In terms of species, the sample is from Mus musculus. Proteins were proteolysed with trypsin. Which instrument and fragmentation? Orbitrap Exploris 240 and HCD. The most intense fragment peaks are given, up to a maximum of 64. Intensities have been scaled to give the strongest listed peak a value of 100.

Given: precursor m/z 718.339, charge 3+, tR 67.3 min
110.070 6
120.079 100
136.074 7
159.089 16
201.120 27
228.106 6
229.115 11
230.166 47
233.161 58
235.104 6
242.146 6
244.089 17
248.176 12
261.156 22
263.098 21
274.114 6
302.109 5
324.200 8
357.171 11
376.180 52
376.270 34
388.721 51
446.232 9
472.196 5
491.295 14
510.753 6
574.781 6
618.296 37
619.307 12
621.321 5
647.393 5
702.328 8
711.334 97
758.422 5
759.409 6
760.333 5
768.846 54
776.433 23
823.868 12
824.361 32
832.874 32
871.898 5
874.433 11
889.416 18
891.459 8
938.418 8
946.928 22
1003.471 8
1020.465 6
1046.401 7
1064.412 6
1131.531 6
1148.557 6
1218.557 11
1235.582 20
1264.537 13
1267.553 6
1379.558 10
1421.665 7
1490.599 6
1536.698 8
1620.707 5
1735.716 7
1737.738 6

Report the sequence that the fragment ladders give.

The precursor's neutral mass is 2151.995 Da, given m/z 718.339 and charge 3+.

The y ions, taken from the C-terminus, build up from water plus a proton (19.018):
y1 376.270: +357.252 = K(+229.16)
y2 491.295: +115.025 = D
y3 647.393: +156.098 = R
y4 776.433: +129.040 = E
y5 891.459: +115.026 = D
y7 1148.557: +257.098 = a gap (could be A + W, or C(+57.02) + P, or E + Q, in either order)
y8 1235.582: +87.025 = S
y9 1421.665: +186.083 = W
y10 1536.698: +115.033 = D
Step from the final y ion to the whole peptide (MH+): 616.30 = a gap, not read here

The b ladder begins at 1.007 (a proton) and is read from the N-terminus:
b2 261.156: +260.149 = a gap (could be F + L/I, in either order)
b3 376.180: +115.024 = D

Joining the ladders at b 376.180 and y 1536.698: 241.13 = a gap (could be L/I + Q, in either order)

Result: <gap 260.149>D<gap 241.13>DWS<gap 257.098>DERDK[TMT6plex], incomplete where a mass is shown.

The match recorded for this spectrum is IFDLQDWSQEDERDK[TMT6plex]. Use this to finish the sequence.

The gap of 260.149 is IF, calculated 260.152.
The gap of 241.13 is LQ, calculated 241.143.
The gap of 257.098 is QE, calculated 257.101.
Peptide mass: 2152.028 Da (calculated).

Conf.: firm
Ions assigned:
376.270: y1
491.295: y2
647.393: y3
324.200: y3(2+)
776.433: y4
388.721: y4(2+)
891.459: y5
446.232: y5(2+)
510.753: y6(2+)
1148.557: y7
574.781: y7(2+)
1235.582: y8
618.296: y8(2+)
1421.665: y9
711.334: y9(2+)
1536.698: y10
768.846: y10(2+)
832.874: y11(2+)
889.416: y12(2+)
946.928: y13(2+)
1020.465: y14(2+)
261.156: b2
376.180: b3
758.422: y4-H2O
759.409: y4-NH3
874.433: y5-NH3
1003.471: y6-NH3
1131.531: y7-NH3
1218.557: y8-NH3
702.328: y9-H2O(2+)
760.333: y10-NH3(2+)
823.868: y11-H2O(2+)
824.361: y11-NH3(2+)
938.418: y13-NH3(2+)
233.161: a2
201.120: DL-CO internal
229.115: DL internal
235.104: FD-CO internal
242.146: LQ internal
244.089: QD internal
263.098: FD internal
274.114: WS internal
302.109: DW internal
357.171: DLQ internal
472.196: DLQD internal
120.079: Imm-F
159.089: Imm-W
230.166: cleaved tag